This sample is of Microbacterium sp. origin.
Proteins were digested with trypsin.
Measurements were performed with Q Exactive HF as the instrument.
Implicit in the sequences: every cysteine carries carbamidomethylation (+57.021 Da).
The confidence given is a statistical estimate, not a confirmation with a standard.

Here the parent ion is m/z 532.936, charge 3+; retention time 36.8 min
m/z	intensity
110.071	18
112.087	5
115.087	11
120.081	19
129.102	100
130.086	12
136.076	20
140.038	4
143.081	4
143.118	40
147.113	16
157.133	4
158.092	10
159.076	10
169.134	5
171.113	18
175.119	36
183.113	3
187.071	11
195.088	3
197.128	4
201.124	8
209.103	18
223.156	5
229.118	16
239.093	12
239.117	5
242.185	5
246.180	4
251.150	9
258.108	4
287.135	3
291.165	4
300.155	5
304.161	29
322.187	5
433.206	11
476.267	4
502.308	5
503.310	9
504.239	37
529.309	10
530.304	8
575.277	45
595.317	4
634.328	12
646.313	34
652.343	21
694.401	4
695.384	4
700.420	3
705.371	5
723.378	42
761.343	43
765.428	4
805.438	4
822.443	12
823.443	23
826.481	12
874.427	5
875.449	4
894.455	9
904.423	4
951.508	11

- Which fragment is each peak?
  575.277 = y5 | 761.343 = y7 | 723.378 = b8 | 504.239 = y4 | 175.119 = y1 | 646.313 = y6 | 304.161 = y2 | 652.343 = b7 | 110.071 = imm(H) | 209.103 = b2 | 229.118 = internal LD | 634.328 = b7-H2O | 115.087 = internal AA-CO | 433.206 = y3 | 187.071 = internal DA | 159.076 = internal TG | 158.092 = y1-NH3 | 251.150 = internal HL | 201.124 = internal LD-CO | 223.156 = internal HL-CO | 300.155 = internal ALD | 322.187 = b3 | 874.427 = y8 | 112.087 = imm(R-NH3) | 705.371 = b8-H2O | 476.267 = b5-H2O | 695.384 = a8 | 258.108 = internal DAA | 595.317 = b6 | 143.081 = internal AA | 287.135 = y2-NH3

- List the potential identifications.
  1. AHLTATGALDAAAEER (confident, 99%)